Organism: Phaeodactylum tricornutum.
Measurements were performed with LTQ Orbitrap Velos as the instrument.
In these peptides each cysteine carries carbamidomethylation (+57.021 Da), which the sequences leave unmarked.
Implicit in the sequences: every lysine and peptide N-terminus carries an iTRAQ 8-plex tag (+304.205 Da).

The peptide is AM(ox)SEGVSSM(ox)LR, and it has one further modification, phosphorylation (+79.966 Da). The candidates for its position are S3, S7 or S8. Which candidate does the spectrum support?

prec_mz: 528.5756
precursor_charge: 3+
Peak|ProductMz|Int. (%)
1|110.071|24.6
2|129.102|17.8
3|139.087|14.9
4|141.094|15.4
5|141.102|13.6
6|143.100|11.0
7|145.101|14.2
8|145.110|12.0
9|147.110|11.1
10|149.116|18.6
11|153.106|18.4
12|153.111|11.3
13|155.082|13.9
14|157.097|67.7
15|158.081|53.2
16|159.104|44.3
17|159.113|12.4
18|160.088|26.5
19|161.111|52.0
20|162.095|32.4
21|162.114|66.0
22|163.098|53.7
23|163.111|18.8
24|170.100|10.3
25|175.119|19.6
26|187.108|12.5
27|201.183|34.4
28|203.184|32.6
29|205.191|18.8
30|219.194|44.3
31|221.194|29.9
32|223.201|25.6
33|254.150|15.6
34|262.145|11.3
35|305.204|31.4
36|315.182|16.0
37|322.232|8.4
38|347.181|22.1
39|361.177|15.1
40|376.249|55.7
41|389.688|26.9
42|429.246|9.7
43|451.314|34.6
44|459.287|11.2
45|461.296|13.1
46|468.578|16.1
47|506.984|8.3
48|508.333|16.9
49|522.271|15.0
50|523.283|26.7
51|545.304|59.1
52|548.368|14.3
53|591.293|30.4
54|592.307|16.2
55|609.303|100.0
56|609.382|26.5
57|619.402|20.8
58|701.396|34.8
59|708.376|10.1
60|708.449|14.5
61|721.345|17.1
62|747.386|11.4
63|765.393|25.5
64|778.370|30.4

Take y5 at 609.303, y6 at 708.376 and y7 at 765.393: this evidence fits S3 and not S7. The ion evidence from y4 at 522.271, y5 at 609.303 and y7 at 765.393 matches a modified S3 and not a modification on S8. The location is S3: AM(ox)S(ph)EGVSSM(ox)LR.

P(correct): 99%
Peaks accounted for:
609.303,y5
545.304,y5-64
376.249,b1
701.396,y7-64
591.293,y5-18
778.370,b5-98
523.283,b2
765.393,y7
175.119,y1
721.345,b4-98
592.307,b3-98
522.271,y4
747.386,y7-18
459.287,b2-64
708.376,y6